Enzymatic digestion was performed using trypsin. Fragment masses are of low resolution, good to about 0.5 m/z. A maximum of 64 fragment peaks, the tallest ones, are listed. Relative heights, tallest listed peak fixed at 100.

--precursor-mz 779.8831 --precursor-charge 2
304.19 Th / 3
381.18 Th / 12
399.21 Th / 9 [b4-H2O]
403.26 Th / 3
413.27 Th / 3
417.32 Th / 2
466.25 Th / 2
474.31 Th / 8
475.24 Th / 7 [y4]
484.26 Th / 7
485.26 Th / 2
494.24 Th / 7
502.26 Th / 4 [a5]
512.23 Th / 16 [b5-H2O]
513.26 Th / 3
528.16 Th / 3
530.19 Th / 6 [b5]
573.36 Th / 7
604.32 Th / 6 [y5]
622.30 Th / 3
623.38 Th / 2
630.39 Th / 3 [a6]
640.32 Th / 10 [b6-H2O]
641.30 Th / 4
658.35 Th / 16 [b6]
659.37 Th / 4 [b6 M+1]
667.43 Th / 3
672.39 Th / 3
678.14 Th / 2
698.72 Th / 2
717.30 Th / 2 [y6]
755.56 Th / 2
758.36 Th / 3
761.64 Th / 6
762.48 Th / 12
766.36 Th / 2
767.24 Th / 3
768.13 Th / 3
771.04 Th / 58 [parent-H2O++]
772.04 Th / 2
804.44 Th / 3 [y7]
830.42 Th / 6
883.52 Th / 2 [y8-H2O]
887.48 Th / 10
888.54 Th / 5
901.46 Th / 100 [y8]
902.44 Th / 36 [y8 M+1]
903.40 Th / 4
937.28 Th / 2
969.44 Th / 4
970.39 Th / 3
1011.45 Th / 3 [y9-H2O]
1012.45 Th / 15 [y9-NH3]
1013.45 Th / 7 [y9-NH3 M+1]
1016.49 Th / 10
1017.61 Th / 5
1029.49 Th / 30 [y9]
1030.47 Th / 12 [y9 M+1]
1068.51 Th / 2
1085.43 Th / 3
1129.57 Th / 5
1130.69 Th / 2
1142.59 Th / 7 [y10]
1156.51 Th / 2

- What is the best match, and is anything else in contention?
  EGTEIQPSLEDVNK 99%

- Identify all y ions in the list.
  y4, y5, y6, y7, y8, y9 and y10.

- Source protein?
  FERM domain-containing protein 8 (CGI_10013978, K1QL55), residues 505 to 518 (not unique: other genes encoding it, 2).

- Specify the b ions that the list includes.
  b5 and b6.